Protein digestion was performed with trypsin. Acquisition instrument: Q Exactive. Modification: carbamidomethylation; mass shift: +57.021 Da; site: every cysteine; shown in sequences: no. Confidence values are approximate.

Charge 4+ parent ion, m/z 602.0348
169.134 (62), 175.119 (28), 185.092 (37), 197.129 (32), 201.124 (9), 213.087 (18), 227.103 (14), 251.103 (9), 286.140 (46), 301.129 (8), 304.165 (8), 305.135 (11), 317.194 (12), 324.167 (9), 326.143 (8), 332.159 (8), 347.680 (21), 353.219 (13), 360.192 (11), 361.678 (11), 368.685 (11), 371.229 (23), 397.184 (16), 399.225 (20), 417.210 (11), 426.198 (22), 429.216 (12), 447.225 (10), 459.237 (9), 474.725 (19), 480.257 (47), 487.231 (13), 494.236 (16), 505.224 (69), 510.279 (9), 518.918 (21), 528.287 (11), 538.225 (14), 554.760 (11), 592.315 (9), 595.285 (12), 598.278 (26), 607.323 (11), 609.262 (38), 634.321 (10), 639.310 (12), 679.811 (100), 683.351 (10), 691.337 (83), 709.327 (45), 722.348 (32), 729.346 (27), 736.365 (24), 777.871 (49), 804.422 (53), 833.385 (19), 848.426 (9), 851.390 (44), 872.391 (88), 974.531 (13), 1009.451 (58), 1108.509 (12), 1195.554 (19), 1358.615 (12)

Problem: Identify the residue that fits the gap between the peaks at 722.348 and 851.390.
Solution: The match is glutamate (E): gap 129.042, residue mass 129.043.

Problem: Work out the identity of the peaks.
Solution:
internal PV-CO: 169.134
y1: 175.119
a2: 185.092
internal PV: 197.129
b2: 213.087
internal EP: 227.103
internal YS: 251.103
internal PST: 286.140
internal HY: 301.129
b6 2+: 305.135
y3: 317.194
internal SVH: 324.167
internal PVY: 360.192
b7 2+: 361.678
internal STHA: 397.184
b8 2+: 426.198
internal PVYS: 447.225
b9 2+: 474.725
y4: 480.257
internal YSVH: 487.231
internal PSTHA: 494.236
y8 2+: 505.224
y13 3+: 518.918
b5: 538.225
y9 2+: 554.760
y5: 595.285
y10 2+: 598.278
internal PSTHAL: 607.323
b6: 609.262
y11 2+: 679.811
internal PVYSVH: 683.351
y6: 709.327
b7: 722.348
y12 2+: 729.346
y13 2+: 777.871
b8-H2O: 833.385
b8: 851.390
y7: 872.391
y8: 1009.451
y9: 1108.509
y10: 1195.554
y11: 1358.615

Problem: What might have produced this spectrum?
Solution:
#1 DPSTHALEPVYSVHYNDYAAR (prob. 99%)

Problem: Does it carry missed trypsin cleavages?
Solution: Zero missed sites.